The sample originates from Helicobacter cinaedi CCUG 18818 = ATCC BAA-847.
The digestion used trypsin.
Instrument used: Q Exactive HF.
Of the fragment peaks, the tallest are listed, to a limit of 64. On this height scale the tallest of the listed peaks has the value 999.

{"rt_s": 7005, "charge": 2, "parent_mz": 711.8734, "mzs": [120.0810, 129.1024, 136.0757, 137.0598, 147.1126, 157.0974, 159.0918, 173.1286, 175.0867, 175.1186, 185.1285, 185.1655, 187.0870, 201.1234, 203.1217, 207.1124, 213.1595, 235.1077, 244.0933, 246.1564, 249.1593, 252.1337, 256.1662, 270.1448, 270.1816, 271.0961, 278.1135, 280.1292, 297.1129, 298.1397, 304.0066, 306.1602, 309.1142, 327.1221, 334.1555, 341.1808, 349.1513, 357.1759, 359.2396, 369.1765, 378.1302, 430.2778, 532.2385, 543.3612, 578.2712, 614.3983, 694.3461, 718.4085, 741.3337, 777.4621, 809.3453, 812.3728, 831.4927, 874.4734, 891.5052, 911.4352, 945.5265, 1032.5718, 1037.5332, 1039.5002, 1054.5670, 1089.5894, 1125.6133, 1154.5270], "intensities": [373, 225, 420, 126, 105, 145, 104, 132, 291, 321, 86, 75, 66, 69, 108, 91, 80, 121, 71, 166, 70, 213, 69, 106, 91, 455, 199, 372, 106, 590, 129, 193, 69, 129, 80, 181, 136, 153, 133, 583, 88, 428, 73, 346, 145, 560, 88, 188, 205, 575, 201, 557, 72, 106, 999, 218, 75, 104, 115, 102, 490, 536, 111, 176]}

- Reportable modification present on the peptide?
  Yes, as follows: cyclisation to pyroglutamate on the N-terminus.

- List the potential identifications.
  [Gln->pyro-Glu]-QSVAYNYAIALAR
P(correct): 0.99

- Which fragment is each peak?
  y1 175.1186
y2 246.1564
y3 359.2396
y4 430.2778
y5 543.3612
y6 614.3983
y7 777.4621
y8 891.5052
y9 1054.5670
y10 1125.6133
b3 298.1397
b4 369.1765
b5 532.2385
b7 809.3453
y8-NH3 874.4734
y9-NH3 1037.5332
b3-H2O 280.1292
a3 270.1448
a4 341.1808
int AI 185.1285
int AY-CO 207.1124
int AY 235.1077
int AIA 256.1662
int YN 278.1135
int AYN 349.1513
immonium Y 136.0757

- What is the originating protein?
  Outer membrane efflux protein (HCBAA847_2115, A0AAI8MKR4), residues 430 to 442.

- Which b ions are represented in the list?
  b3, b4, b5 and b7.

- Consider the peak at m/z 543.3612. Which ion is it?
  m/z 543.3612 is labelled y5, which refers to the last 5 residues (IALAR), charge 1+.